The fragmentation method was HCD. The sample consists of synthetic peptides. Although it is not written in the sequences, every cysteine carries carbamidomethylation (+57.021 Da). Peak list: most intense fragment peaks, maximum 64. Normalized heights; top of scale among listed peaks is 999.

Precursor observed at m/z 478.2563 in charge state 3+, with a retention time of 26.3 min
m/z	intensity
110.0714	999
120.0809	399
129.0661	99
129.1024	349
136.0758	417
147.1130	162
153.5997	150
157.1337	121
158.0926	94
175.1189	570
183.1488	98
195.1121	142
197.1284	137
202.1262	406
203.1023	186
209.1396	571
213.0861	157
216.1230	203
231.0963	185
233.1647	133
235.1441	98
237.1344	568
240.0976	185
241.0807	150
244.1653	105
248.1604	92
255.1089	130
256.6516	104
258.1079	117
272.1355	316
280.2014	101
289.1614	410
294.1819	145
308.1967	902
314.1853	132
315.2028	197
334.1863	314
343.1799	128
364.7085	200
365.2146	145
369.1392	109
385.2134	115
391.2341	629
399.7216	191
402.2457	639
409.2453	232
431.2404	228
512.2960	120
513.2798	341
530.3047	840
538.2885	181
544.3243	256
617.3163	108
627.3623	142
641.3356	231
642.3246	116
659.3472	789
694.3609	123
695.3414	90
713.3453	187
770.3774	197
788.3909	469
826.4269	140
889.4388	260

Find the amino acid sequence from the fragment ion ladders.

The precursor appears at m/z 478.2563 with charge 3+; its neutral mass is 1431.747 Da.

y ions, from the C-terminus, starting at water plus a proton (19.018):
y1 175.1189: +156.1011 = R
y2 289.1614: +114.0425 = N
y3 402.2457: +113.0843 = L/I
y4 530.3047: +128.0590 = Q
y5 659.3472: +129.0425 = E
y6 788.3909: +129.0437 = E
y7 889.4388: +101.0479 = T
Subtracting the last y ion from MH+: 543.32 = a gap (residues unknown)

From a start of one proton (1.007), the b ions read from the N-terminal end:
b2 237.1344: +236.1271 = a gap that fits H + V (order open)
b3 334.1863: +97.0519 = P
b4 431.2404: +97.0541 = P
b5 544.3243: +113.0839 = L/I

From these steps alone: [gap 236.1271]PPLTEEQLNR. I and L are not distinguished.

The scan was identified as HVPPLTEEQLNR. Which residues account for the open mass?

236.1271: HV, 236.127 by calculation
Whole peptide: calculated 1431.747 Da, measured 1431.747.

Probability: 0.99
Ions assigned: 110.0714 -> H immonium, 308.1967 -> internal PPL, 530.3047 -> y4, 659.3472 -> y5, 402.2457 -> y3, 209.1396 -> a2, 175.1189 -> y1, 237.1344 -> b2, 788.3909 -> y6, 289.1614 -> y2, 513.2798 -> y4-NH3, 272.1355 -> y2-NH3, 334.1863 -> b3, 889.4388 -> y7, 544.3243 -> b5, 409.2453 -> internal PPLT, 641.3356 -> y5-H2O, 431.2404 -> b4, 216.1230 -> b4++, 770.3774 -> y6-H2O, 203.1023 -> internal TE-CO, 231.0963 -> internal TE, 240.0976 -> internal EQ-H2O, 538.2885 -> internal PPLTE, 213.0861 -> internal TE-H2O, 294.1819 -> internal VPP, 195.1121 -> internal PP, 627.3623 -> b6-H2O, 197.1284 -> internal VP, 314.1853 -> b6-H2O++, 512.2960 -> y4-H2O, 258.1079 -> internal EQ, 642.3246 -> y5-NH3, 158.0926 -> y1-NH3